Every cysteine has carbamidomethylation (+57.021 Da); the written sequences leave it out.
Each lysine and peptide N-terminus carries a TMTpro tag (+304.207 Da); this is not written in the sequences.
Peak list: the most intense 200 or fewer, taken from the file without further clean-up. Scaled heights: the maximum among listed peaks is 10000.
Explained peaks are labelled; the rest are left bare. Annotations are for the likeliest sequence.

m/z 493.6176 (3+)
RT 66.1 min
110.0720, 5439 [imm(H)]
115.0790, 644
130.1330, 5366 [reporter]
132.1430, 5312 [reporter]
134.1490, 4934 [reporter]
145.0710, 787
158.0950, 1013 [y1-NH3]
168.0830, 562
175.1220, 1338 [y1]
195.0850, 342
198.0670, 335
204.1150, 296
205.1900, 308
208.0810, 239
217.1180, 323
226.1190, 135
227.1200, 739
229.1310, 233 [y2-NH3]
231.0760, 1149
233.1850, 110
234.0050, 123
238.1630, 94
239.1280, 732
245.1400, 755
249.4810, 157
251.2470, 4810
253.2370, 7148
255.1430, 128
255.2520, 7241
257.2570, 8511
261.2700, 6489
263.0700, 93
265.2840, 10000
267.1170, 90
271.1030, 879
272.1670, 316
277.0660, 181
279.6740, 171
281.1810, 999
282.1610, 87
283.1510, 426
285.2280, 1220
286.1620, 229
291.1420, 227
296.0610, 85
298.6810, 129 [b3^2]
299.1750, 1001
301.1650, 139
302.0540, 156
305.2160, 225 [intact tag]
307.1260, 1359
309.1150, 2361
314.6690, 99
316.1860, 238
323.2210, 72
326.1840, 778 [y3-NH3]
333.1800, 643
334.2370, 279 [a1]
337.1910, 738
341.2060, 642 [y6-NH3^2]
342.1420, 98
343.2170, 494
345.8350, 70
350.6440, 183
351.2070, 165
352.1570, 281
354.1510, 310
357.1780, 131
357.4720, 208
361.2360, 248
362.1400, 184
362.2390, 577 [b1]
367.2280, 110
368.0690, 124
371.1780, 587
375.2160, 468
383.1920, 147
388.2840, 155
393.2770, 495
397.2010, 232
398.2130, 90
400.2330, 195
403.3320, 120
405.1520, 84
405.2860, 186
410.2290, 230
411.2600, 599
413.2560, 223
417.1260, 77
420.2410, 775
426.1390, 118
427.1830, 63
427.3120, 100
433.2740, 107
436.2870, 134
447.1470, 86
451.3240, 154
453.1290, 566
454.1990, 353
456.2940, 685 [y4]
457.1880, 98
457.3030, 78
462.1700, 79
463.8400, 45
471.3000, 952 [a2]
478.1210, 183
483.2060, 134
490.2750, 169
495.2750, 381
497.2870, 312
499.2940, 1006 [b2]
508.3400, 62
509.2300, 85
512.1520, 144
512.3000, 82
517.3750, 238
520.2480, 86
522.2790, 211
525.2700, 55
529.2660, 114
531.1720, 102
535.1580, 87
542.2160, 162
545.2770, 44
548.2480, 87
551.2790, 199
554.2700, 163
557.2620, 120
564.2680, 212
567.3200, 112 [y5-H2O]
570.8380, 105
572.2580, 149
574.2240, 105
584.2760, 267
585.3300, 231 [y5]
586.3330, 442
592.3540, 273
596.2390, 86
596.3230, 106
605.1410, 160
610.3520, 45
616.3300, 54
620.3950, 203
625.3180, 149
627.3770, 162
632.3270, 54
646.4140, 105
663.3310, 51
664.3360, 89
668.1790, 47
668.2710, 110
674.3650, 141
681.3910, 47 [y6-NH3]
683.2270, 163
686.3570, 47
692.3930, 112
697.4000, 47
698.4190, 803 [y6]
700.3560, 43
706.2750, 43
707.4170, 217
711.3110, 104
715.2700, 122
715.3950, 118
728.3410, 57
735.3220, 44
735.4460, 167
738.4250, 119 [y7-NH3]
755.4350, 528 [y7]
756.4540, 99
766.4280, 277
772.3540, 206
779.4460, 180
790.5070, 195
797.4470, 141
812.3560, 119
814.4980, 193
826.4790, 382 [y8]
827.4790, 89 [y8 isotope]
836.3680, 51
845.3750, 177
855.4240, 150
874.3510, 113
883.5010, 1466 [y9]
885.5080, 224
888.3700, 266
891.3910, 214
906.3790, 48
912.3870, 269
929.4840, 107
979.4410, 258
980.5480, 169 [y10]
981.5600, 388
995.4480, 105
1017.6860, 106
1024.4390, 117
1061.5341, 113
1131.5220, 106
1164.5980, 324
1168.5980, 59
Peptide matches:
- GHPGAGLELPAR [99%]
Modifications: only the fixed ones; Calculated mass: 1477.8326 Da; Backbone bonds with an ion: 9 of 11; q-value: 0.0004; Measured neutral mass: 1477.831 Da; Residues the ladder does not order: L9-A11

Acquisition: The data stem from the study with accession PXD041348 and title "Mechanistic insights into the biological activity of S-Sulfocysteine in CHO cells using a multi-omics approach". Sample origin: Cricetulus griseus. Experimental condition: run type: fraction series; strain: CHO-K1 GS; material: cells; extract: tryptic peptides, high pH reversed-phase fraction; fraction: fraction 2. The proteins underwent trypsin digestion. What were the spectra measured on? timsTOF Pro.